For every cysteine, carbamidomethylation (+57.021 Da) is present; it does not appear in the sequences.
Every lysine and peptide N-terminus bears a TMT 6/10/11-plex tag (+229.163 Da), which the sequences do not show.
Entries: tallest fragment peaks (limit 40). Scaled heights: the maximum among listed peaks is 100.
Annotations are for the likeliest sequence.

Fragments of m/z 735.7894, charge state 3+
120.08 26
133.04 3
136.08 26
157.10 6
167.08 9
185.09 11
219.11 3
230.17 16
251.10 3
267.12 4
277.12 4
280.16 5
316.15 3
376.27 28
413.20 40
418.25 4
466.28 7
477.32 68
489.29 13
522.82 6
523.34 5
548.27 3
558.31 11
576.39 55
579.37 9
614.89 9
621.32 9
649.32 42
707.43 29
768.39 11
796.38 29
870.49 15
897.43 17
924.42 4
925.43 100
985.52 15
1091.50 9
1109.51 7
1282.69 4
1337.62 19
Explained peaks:
120.08  imm F
230.17  tag ion
376.27  y1
466.28  b4(2+)
522.82  b5(2+)
523.34  y2
579.37  b6(2+)
614.89  b7(2+)
Leading candidate: SKQEILAINQVFK
Estimated confidence: 90%
Other contenders: none in contention
Calculated monoisotopic mass: 2204.3501 Da
Error: -1.7 ppm
Explained intensity: 15%
Bonds covered: 6 of 12
Protein: Pyrethroid hydrolase Ces2a (Ces2a, Q8QZR3)
Species: Mus musculus
Neutral mass: 2204.346 Da
Another precursor seems to contribute: TSACFEPSLDYMVTK, 3+, precursor 736.37. Ions: b2 418.25, y2 477.32, b3 489.29, y3 576.39, b4 649.32, y4 707.43, b5 796.38, y5 870.49, b6 925.43, y6 985.52, b8 1109.51, y9 1282.69, b10 1337.62

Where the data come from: Sample origin: Mus musculus. Recorded for this sample: strain: C57BL/6N; sex: male and female mixed in TMT set. The proteins had been digested by trypsin. Acquisition details: instrument Orbitrap Exploris 240, fragmentation HCD.